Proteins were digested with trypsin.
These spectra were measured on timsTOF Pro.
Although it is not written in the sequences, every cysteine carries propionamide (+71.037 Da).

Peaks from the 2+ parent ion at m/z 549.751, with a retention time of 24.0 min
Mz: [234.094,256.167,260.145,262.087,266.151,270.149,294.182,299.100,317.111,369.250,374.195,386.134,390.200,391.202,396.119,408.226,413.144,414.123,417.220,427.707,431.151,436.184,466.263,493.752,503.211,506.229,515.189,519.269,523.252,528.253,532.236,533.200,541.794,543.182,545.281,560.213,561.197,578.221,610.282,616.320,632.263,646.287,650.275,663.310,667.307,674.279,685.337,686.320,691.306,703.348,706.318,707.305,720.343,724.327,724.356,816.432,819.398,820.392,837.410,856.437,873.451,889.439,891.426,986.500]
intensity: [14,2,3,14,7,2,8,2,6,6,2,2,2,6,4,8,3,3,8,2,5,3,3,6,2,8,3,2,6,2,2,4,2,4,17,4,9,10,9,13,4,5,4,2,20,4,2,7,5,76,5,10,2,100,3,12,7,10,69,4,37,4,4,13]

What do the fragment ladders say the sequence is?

With m/z 549.751 and charge 2+, the precursor has a neutral mass of 1097.487 Da.

Starting from water plus a proton (19.018), the y series reads from the C-terminus:
y2 294.182: +275.164 = perhaps F + K (order unknown)
y3 408.226: +114.044 = N
y4 523.252: +115.026 = D
y5 610.282: +87.030 = S
y6 667.307: +57.025 = G
y7 724.327: +57.020 = G
y8 837.410: +113.083 = L/I
From the final y ion to the full peptide (MH+): 261.08 = perhaps C(+71.04) + S, or M(+15.99) + N (order unknown)

Together the steps give {261.08}LGGSDN{275.164}, with each open stretch written as its mass. I and L are not distinguished.

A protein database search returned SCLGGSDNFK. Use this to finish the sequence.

Gap 261.08 -> SC(+71.04) (261.078)
Gap 275.164 -> FK (275.163)
Its calculated mass is 1097.481 Da, and the precursor gives 1097.487.

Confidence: confident
Annotated peaks:
294.182: y2
408.226: y3
523.252: y4
610.282: y5
667.307: y6
724.327: y7
837.410: y8
506.229: y9++
262.087: b2
391.202: y3-NH3
650.275: y6-NH3
706.318: y7-H2O
707.305: y7-NH3
819.398: y8-H2O
820.392: y8-NH3
234.094: a2
299.100: internal SDN-H2O
317.111: internal SDN